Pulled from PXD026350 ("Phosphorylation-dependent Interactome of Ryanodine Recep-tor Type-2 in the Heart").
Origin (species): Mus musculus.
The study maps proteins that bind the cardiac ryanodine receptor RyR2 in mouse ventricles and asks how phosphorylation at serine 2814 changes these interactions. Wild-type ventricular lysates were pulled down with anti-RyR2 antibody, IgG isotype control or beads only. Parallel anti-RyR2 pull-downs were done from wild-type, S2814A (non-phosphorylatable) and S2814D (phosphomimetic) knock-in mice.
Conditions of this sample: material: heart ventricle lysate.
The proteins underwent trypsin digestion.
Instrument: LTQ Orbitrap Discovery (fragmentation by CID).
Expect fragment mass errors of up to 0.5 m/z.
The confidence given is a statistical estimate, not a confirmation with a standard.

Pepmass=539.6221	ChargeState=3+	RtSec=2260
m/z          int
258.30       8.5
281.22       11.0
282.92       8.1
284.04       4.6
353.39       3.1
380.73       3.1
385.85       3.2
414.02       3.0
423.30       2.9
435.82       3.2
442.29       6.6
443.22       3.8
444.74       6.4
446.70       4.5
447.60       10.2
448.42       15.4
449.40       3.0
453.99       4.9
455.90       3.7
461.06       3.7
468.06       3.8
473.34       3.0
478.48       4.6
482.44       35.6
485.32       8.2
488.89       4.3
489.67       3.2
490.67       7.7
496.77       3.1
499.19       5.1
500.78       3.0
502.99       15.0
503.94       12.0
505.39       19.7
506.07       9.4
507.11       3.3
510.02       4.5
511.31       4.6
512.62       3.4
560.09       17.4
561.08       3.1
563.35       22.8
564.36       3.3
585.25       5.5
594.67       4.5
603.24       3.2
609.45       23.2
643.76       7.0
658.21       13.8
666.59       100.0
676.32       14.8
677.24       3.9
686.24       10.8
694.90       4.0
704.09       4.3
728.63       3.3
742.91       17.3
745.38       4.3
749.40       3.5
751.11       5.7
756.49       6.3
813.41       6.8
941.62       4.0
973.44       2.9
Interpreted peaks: 448.42 is y4, 563.35 is y5 +D, 676.32 is y6 +I, 560.09 is y9++ +KWK, 666.59 is y11++ +NV, 482.44 is y12+++ +I, 499.19 is b4, 813.41 is b6 +KW, 941.62 is b7 +K, 258.30 is a2, 609.45 is y10++ or b5-H2O, 449.40 is y4 iso1, 564.36 is y5 iso1, 677.24 is y6 iso1
Candidate peptides:
- [Carbamidomethyl]-DINVKWKIDGSER, probability 0.55
- D[Carbamidomethyl]INVKWKIDGSER, probability 0.10